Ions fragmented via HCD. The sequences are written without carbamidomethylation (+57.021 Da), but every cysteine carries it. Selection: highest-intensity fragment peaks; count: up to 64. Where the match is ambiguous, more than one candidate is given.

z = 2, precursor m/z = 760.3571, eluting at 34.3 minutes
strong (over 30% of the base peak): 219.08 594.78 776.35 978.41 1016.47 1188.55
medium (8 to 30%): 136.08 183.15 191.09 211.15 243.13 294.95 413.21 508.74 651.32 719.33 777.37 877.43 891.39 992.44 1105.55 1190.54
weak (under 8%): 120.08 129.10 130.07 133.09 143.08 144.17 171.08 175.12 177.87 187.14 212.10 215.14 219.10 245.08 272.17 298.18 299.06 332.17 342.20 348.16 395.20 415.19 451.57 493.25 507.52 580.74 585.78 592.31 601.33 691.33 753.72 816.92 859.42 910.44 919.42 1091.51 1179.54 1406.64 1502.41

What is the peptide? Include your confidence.
SMLPLSDGPEGSSSR
Estimated probability: 99%

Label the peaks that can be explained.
[(175.12, "y1+"), (183.15, "int. LP-CO"), (191.09, "a2+"), (211.15, "int. LP"), (219.08, "b2+"), (298.18, "int. PLS"), (332.17, "b3+"), (413.21, "int. PLSD"), (585.78, "y12-H2O++"), (594.78, "y12++"), (651.32, "y13++"), (719.33, "y7+"), (776.35, "y8+"), (891.39, "y9+"), (978.41, "y10+"), (1091.51, "y11+"), (1188.55, "y12+")]